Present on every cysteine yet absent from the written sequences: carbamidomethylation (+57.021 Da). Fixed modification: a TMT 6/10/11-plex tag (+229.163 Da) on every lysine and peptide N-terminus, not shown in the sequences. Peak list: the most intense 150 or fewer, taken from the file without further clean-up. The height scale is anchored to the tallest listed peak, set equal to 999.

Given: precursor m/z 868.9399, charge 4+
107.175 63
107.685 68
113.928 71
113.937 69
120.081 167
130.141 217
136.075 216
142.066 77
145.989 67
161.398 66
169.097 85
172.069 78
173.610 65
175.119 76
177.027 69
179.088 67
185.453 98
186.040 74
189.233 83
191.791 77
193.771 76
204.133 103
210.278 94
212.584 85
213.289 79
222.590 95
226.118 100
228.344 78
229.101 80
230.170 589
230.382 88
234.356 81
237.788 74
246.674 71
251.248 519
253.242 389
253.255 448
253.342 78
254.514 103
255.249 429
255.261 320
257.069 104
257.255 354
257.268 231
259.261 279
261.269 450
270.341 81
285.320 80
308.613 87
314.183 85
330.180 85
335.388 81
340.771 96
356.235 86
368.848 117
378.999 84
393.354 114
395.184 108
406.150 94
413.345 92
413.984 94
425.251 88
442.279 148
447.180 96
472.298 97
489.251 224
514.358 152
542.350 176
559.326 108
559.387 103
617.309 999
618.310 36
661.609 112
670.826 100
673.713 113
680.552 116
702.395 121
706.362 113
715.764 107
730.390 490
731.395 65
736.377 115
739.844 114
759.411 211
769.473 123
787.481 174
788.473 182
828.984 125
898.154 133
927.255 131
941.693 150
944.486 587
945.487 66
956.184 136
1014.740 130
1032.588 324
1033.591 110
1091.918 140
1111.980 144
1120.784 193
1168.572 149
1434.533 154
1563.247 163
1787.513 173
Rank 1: SGDAGIVDMTPSKPMCVESFQTYAPLGR (low)
Neutral mass: 3471.730 Da
Fragment assignments:
- 175.119: y1
- 442.279: y4
- 489.251: b3
- 617.309: b5
- 730.390: b6
- 944.486: b8
- 425.251: y4-NH3
- 330.180: y6-NH3^2
- 759.411: y7-H2O
- 702.395: a6
- 542.350: int. PSK
- 120.081: imm. F
- 136.075: imm. Y
- 230.170: tag ion
- 130.141: reporter ion
- 618.310: b5 M+1
- 731.395: b6 M+1
- 945.487: b8 M+1

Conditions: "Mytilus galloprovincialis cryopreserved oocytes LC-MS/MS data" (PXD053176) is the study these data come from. Species: Mytilus galloprovincialis. The study tests how two cryoprotectants, dimethyl sulfoxide and ethylene glycol, affect Mediterranean mussel oocytes, either alone with flash freezing or followed by monitored slow freezing, against seawater controls. Oocytes from four females were split into five treatments. The 20 samples were TMT-labelled and pooled, so each run holds a mix of conditions. Sample conditions: material: oocytes; multiplexed conditions: seawater control, DMSO 1.5 M, ethylene glycol 1.5 M, each cryoprotectant with flash freezing or monitored slow freezing; fraction: 6. Enzymatic digestion was performed using trypsin. The peptides were measured on LTQ Orbitrap Elite.